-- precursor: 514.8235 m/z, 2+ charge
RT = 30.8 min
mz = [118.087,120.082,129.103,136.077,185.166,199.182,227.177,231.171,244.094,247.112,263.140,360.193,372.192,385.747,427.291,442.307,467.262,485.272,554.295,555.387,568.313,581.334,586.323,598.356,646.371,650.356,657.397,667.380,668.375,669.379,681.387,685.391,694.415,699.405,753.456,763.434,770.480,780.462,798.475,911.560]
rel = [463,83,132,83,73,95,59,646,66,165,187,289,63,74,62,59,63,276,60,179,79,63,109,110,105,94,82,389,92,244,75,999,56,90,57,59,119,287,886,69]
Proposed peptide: NEKITVILV
Match confidence: high
Lower-ranked matches: none
Precursor error: +4.6 ppm
Share of listed intensity explained: 67%
Cleavages seen: 7 of 8
Source protein: 2-oxoglutarate ferredoxin oxidoreductase subunit beta (SAMN02745219_02101, A0A1M6HU90)
Peptide ends: one end was not made by the enzyme
Order not shown by the fragments: N1-E2
Explained peaks: 685.391 = b(6)+; 798.475 = b(7)+; 231.171 = y(2)+; 118.087 = y(1)+; 667.380 = b(6)-H2O+; 780.462 = b(7)-H2O+; 485.272 = b(4)+; 770.480 = a(7)+; 586.323 = b(5)+; 199.182 = IL-CO internal; 657.397 = a(6)+; 568.313 = b(5)-H2O+; 911.560 = b(8)+; 244.094 = b(2)+; 372.192 = b(3)+; 467.262 = b(4)-H2O+; 427.291 = ITVI internal; 227.177 = IL internal; 442.307 = KITV internal

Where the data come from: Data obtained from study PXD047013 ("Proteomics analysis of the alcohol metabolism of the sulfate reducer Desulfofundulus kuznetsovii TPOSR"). The biological material was derived from Desulfofundulus sp. TPOSR. The protein sample was treated with trypsin for digestion. Measured on Orbitrap Exploris 480 (HCD).